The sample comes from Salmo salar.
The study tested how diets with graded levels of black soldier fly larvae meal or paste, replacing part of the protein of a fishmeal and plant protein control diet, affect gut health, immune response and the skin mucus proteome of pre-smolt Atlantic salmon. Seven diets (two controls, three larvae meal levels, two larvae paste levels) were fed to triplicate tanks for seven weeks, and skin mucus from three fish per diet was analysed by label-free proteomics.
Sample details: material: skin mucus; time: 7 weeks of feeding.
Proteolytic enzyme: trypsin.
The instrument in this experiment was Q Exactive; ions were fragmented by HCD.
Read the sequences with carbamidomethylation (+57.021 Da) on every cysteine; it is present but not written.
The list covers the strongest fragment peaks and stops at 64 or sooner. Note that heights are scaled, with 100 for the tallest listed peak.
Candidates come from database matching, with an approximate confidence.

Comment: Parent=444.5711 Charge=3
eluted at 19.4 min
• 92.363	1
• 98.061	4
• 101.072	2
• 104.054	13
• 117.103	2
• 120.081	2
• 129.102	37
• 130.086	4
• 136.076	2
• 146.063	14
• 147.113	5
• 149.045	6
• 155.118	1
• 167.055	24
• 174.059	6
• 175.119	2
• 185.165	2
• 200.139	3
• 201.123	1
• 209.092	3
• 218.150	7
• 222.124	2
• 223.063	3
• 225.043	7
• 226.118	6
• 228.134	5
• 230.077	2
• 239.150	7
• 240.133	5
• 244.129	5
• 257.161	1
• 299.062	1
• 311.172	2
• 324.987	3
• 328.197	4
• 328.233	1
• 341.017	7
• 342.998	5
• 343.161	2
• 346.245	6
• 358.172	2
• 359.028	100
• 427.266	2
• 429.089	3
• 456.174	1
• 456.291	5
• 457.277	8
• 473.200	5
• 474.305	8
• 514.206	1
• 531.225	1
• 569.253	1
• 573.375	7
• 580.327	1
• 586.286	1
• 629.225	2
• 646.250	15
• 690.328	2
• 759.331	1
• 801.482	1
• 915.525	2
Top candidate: (ac)-MDKNDLVQKAK
Match probability: 0.99
Alternatives: none close
Chemical formula: C56H98N16O19S | Calculated mass: 1330.6915 Da | Bond coverage: 9 of 10 | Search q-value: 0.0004 | Precursor neutral mass: 1330.691 Da | Order not shown by the fragments: D2-K3
Assignments: immonium Q at 101.072 | immonium M at 104.054 | y1-H2O at 129.102 | y1-NH3 at 130.086 | a1 at 146.063 | y1 at 147.113 | b1 at 174.059 | y2-H2O at 200.139 | y2-NH3 at 201.123 | b3 2+ at 209.092 | y2 at 218.150 | QKA internal at 328.197 | y3-H2O at 328.233 | NDL internal at 343.161 | y3 at 346.245 | DKN internal at 358.172 | VQKA internal at 427.266 | y4-H2O at 456.291 | y4-NH3 at 457.277 | DKND internal at 473.200 | y4 at 474.305 | b4 at 531.225 | y5 at 573.375 | b5-NH3 at 629.225 | b5 at 646.250 | b6 at 759.331 | y7 at 801.482 | y8 at 915.525